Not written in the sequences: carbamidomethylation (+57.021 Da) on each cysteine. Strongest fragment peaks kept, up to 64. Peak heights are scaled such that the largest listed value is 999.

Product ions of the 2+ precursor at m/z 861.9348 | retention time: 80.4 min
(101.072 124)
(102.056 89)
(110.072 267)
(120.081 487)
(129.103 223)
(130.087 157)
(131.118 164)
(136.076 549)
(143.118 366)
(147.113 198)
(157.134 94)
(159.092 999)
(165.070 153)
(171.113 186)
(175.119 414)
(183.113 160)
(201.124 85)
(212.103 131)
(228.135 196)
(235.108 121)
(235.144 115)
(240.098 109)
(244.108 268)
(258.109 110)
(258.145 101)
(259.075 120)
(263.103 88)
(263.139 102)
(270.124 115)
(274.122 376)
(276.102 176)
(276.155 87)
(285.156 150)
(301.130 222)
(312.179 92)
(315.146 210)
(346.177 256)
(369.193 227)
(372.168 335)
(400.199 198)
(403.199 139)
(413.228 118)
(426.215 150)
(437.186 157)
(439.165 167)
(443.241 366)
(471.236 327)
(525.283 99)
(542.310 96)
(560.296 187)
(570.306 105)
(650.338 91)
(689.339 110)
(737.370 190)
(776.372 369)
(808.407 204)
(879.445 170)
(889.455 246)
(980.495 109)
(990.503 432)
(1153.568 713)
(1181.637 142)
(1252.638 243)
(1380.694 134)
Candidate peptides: {"VGWGAVYTLSEFTHR": "99%"}
Modifications: none | Calculated monoisotopic mass: 1721.8526 Da | Mass error: +1.4 ppm | Intensity explained: 66% | Bonds covered: 12 of 14 | From protein: Protein N-terminal glutamine amidohydrolase (NTAQ1, Q96HA8) | Protein's organism: Homo sapiens
What each peak is:
(101.072 124) (?)
(102.056 89) (imm(E))
(110.072 267) (imm(H))
(120.081 487) (imm(F))
(129.103 223) (a2)
(130.087 157) (?)
(131.118 164) (?)
(136.076 549) (imm(Y))
(143.118 366) (AV-CO internal)
(147.113 198) (?)
(157.134 94) (?)
(159.092 999) (imm(W))
(165.070 153) (?)
(171.113 186) (AV internal)
(175.119 414) (y1)
(183.113 160) (LS-H2O internal)
(201.124 85) (LS internal)
(212.103 131) (?)
(228.135 196) (GAV internal)
(235.108 121) (?)
(235.144 115) (VY-CO internal)
(240.098 109) (?)
(244.108 268) (GW internal)
(258.109 110) (?)
(258.145 101) (?)
(259.075 120) (?)
(263.103 88) (?)
(263.139 102) (VY internal)
(270.124 115) (?)
(274.122 376) (?)
(276.102 176) (?)
(276.155 87) (?)
(285.156 150) (?)
(301.130 222) (GWG internal)
(312.179 92) (y2)
(315.146 210) (WGA internal)
(346.177 256) (?)
(369.193 227) (?)
(372.168 335) (GWGA internal)
(400.199 198) (b4)
(403.199 139) (?)
(413.228 118) (y3)
(426.215 150) (?)
(437.186 157) (?)
(439.165 167) (?)
(443.241 366) (a5)
(471.236 327) (b5)
(525.283 99) (?)
(542.310 96) (a6)
(560.296 187) (y4)
(570.306 105) (b6)
(650.338 91) (?)
(689.339 110) (y5)
(737.370 190) (?)
(776.372 369) (y6)
(808.407 204) (?)
(879.445 170) (?)
(889.455 246) (y7)
(980.495 109) (?)
(990.503 432) (y8)
(1153.568 713) (y9)
(1181.637 142) (?)
(1252.638 243) (y10)
(1380.694 134) (y12)

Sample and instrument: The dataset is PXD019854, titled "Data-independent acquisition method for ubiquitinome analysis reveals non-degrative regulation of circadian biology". The sample material stems from Homo sapiens. Recorded for this sample: strain: U2OS; material: cells; treatment: MG132 (proteasome inhibitor); dose: 10 µM; time: 4 h; medium: DMEM with 10% fetal bovine serum; extract: diGly (K-ε-GG) antibody enrichment; fraction: pool P1. Cleaved with trypsin. Note that the data were acquired on Q Exactive with HCD fragmentation.